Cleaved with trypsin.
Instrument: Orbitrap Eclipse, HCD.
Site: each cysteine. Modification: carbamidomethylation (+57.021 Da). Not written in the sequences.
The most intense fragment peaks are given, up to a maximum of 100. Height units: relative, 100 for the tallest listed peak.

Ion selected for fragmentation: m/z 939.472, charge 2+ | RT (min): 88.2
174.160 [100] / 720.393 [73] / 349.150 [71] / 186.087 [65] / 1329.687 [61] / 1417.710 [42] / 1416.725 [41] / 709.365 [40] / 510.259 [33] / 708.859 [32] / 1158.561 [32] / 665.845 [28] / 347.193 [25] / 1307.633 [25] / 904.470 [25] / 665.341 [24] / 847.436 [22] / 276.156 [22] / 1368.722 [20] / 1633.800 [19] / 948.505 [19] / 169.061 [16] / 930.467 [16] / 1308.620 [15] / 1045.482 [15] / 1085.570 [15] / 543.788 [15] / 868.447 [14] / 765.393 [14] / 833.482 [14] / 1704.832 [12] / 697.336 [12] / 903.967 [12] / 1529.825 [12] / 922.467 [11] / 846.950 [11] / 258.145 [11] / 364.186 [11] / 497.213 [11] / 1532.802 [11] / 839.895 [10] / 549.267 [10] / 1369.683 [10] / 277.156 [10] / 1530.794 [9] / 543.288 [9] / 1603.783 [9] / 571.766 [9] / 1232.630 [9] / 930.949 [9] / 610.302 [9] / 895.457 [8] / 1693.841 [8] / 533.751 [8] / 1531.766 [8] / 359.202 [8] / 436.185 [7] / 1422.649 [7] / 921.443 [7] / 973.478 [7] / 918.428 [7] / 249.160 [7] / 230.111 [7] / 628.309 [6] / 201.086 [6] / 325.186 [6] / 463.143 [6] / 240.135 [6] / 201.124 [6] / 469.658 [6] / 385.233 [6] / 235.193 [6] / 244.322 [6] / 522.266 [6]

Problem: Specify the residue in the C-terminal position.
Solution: It is lysine (K).

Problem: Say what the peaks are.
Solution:
mz,ion
276.156,y2+ +EK
347.193,y3+ +A
510.259,y4+ +Y
720.393,y6+ +PI
833.482,y7+ +I
948.505,y8+ +D
1085.570,y9+ +H
543.288,y9++
1232.630,y10+ +F
1329.687,y11+ +P
665.341,y11++
1416.725,y12+ +S
708.859,y12++
1529.825,y13+ +I
765.393,y13++
846.950,y14++ +Y
186.087,b2+ +GQ
349.150,b3+ +Y
549.267,b5+ +IS
1045.482,b9+
1158.561,b10+ +I
628.309,b11++ +P
1531.766,b13+ +IY
258.145,y2-H2O+
169.061,b2-NH3+
930.467,precursor-H2O++
930.949,precursor-NH3++
201.086,int. AE
201.124,int. IS
249.160,int. YI-CO
277.156,int. YI
364.186,int. YIS
497.213,int. PFHD
610.302,int. PFHDI
665.845,y11++ isotope
709.365,y12++ isotope

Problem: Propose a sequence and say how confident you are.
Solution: GQYISPFHDIPIYAEK
Match probability: 99%

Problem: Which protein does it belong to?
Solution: inorganic diphosphatase (I79_006047, G3H6S8), residues 26 to 41; it is shared, with other genes numbering 1.

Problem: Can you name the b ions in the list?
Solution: b2, b3, b5, b9, b10, b11 and b13.